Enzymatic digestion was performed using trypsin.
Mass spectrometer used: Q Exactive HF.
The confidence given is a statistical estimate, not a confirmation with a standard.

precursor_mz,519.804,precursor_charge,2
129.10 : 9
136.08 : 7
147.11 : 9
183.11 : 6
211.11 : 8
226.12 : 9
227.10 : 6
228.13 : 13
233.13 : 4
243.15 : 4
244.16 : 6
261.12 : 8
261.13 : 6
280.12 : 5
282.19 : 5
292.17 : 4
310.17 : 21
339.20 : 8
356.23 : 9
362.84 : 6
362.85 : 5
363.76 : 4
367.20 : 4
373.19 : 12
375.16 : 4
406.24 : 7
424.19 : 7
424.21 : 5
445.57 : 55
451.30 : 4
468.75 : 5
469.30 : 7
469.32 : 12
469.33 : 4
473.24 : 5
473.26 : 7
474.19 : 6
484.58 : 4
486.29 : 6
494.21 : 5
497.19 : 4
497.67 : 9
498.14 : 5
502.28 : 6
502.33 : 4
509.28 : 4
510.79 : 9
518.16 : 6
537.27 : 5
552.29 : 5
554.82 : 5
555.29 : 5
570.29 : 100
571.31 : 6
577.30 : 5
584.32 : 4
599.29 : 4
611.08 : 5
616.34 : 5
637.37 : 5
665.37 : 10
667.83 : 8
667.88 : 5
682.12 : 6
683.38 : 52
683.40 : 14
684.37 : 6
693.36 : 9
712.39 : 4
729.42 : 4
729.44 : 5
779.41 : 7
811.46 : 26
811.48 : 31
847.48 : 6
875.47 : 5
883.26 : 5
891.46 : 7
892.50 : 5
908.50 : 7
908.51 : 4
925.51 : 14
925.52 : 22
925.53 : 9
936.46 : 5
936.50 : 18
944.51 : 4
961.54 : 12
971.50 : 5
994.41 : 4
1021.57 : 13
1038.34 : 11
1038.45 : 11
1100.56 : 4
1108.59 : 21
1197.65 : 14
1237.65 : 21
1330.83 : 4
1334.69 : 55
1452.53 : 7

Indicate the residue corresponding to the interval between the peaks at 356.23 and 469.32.
Gap 113.09: leucine or isoleucine (L/I), residue mass 113.08.

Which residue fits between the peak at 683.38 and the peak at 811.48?
The gap equals 128.10 and corresponds to lysine (K), which has a residue mass of 128.09.

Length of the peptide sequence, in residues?
Number of residues: 8.

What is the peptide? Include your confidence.
LNKLPYYK
Estimated probability: 0.99

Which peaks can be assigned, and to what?
570.29: y4, 683.38: y5, 811.48: y6, 925.52: y7, 310.17: y2, 228.13: b2, 469.32: b4, 356.23: b3, 129.10: y1-H2O, 147.11: y1, 510.79: prec-H2O(2+), 339.20: b3-NH3, 211.11: b2-NH3, 136.08: Imm-Y, 406.24: y6(2+), 908.50: y7-NH3, 424.19: internal PYY, 892.50: b7, 537.27: internal LPYY, 875.47: b7-NH3, 552.29: y4-H2O, 473.24: y3, 451.30: b4-H2O, 729.42: b6, 712.39: b6-NH3

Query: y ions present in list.
y1, y2, y3, y4, y5, y6 and y7.

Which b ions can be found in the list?
b2, b3, b4, b6 and b7.

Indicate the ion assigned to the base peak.
The peak at m/z 570.29 is assigned to y4, which represents the last 4 residues (PYYK), charge 1+.

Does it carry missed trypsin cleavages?
After K3; 1 in total.